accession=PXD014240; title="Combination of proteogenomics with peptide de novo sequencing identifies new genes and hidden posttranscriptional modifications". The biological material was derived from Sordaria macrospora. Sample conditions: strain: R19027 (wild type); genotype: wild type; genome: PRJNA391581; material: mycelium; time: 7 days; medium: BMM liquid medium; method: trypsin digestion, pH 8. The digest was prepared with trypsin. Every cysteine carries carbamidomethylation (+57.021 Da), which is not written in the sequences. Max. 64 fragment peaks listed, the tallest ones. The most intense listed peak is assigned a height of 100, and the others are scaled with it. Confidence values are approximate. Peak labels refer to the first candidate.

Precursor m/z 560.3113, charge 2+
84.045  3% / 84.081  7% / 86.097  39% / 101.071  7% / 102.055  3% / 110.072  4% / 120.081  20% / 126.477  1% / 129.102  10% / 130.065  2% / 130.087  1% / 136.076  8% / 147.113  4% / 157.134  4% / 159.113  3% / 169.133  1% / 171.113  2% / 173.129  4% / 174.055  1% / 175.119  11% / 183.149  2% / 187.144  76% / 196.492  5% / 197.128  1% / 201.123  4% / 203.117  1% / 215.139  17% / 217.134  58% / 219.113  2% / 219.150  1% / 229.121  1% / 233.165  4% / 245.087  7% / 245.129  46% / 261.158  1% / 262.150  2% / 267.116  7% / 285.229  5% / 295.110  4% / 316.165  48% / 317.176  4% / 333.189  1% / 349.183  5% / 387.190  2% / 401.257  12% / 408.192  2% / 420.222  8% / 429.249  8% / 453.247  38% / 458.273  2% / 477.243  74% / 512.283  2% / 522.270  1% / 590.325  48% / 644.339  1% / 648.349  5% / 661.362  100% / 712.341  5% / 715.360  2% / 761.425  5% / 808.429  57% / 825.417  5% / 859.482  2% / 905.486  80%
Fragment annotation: y1+ +R (175.119) | y2+ +S (262.150) | y3+ +S (349.183) | y4+ +A (420.222) | y5+ +G (477.243) | y6+ +I (590.325) | y7+ +A (661.362) | y8+ +F (808.429) | y9+ +P (905.486) | y9++ (453.247) | b2+ +TL (215.139) | y7-NH3+ (644.339) | b2-H2O+ (197.128) | b5-H2O+ (512.283) | a2+ (187.144) | int. IG (171.113) | int. PF-CO (217.134) | int. FA (219.113) | int. PF (245.129) | int. PFA (316.165) | int. LPFA (429.249) | imm L/I (86.097) | imm F (120.081)
Peptide matches: {"TLPFAIGASSR": "99%"}
Elemental formula: C50H82N14O15
Calculated monoisotopic mass: 1118.6084 Da
Backbone bonds with an ion: 9 of 10
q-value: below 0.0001
Organism: Sordaria macrospora
Observed mass: 1118.608 Da